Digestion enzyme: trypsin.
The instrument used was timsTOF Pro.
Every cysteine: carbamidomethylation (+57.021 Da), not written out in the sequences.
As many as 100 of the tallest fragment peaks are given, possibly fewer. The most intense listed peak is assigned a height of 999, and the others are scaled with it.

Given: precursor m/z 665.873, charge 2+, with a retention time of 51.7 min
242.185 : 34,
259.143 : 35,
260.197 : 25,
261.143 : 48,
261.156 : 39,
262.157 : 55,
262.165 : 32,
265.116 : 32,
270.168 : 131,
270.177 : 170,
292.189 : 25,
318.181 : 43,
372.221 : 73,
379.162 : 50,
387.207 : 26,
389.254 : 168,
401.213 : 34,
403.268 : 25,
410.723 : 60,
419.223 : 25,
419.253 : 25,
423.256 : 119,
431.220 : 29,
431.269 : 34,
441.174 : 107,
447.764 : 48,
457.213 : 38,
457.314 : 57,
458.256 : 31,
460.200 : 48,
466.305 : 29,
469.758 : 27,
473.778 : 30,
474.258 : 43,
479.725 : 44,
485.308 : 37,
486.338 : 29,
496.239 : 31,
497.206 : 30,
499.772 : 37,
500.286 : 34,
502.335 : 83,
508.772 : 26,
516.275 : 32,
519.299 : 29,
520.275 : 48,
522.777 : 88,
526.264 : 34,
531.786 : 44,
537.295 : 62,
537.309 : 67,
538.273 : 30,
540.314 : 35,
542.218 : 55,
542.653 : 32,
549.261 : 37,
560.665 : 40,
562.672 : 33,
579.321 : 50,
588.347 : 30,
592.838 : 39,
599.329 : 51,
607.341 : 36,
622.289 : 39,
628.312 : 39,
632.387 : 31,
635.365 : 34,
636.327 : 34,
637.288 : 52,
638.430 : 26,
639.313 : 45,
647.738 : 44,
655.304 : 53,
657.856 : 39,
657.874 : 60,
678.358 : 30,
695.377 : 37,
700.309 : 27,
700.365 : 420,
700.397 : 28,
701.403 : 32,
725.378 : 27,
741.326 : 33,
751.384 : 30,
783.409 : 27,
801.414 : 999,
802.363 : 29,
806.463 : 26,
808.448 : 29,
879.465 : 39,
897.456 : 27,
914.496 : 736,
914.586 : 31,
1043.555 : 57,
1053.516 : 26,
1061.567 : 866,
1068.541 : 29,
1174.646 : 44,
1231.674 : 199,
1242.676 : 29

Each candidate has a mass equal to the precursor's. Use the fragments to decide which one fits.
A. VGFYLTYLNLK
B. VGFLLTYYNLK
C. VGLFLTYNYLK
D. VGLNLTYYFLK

Answer: C
Matches among the b and y ions: 3 for A, 8 for B, 11 for C and 6 for D.

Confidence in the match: 99%
Peak identities:
a(3) 242.185
y(2) 260.197
internal-TY 265.116
b(3) 270.177
internal-GLF 318.181
internal-TYN 379.162
y(6) 2+ 401.213
y(3) 423.256
internal-YNY 441.174
y(4)-NH3 520.275
y(8)-NH3 2+ 522.777
y(4) 537.309
y(9)-NH3 2+ 579.321
y(10)-H2O 2+ 607.341
y(5) 700.365
y(6)-H2O 783.409
y(6) 801.414
y(7)-NH3 897.456
y(7) 914.496
y(8)-H2O 1043.555
y(8) 1061.567
y(9) 1174.646
y(10) 1231.674